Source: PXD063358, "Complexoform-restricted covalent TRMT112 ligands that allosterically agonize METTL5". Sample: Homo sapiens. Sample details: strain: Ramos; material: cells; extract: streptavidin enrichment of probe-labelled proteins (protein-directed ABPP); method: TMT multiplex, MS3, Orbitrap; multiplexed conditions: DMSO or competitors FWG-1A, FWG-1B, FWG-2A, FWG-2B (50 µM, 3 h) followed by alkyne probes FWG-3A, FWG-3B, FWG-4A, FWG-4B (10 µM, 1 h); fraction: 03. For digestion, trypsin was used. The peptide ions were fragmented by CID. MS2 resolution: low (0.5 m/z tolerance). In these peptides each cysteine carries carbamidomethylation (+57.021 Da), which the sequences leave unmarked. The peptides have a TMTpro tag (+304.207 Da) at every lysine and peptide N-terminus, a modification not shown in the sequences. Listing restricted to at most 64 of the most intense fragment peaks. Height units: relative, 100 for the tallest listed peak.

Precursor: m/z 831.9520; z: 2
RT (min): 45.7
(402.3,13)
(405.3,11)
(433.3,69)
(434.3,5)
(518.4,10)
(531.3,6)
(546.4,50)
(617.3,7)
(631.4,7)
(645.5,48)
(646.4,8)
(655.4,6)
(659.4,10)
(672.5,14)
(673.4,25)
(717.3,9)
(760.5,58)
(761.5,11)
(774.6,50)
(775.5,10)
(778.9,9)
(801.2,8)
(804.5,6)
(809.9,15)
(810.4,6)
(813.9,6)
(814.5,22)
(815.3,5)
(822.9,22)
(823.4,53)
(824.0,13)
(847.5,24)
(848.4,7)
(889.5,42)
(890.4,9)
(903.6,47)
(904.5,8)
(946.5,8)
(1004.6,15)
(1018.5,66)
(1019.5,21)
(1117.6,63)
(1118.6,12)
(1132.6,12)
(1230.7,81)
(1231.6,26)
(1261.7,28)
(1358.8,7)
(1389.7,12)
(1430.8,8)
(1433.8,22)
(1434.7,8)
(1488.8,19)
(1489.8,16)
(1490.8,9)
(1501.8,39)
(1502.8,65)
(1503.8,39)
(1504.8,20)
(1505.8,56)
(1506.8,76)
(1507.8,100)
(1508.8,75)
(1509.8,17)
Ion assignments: 402.3 [y3 +QVR] | 531.3 [y4 +E] | 659.4 [y5 +Q] | 760.5 [y6 +T] | 889.5 [y7 +E] | 1018.5 [y8 +E] | 1117.6 [y9 +V] | 1230.7 [y10 +L] | 433.3 [b1 +Q] | 546.4 [b2 +L] | 645.5 [b3 +V] | 774.6 [b4 +E] | 903.6 [b5 +E] | 1004.6 [b6 +T] | 1132.6 [b7 +Q] | 1261.7 [b8 +E] | 1389.7 [b9 +Q] | 1488.8 [b10 +V] | 405.3 [a1] | 518.4 [a2] | 617.3 [a3] | 823.4 [precursor-H2O(2+)] | 434.3 [b1 isotope] | 646.4 [b3 isotope] | 761.5 [y6 isotope] | 775.5 [b4 isotope] | 890.4 [y7 isotope] | 904.5 [b5 isotope] | 1019.5 [y8 isotope] | 1118.6 [y9 isotope] | 1231.6 [y10 isotope] | 1489.8 [b10 isotope]
Possible peptides:
* QLVEETQEQVR, 99%
Modifications: only the fixed ones
Chemical formula: C64[13C]7H120N18[15N]2O25
Theoretical neutral mass: 1661.8909 Da
Order taken from the database: none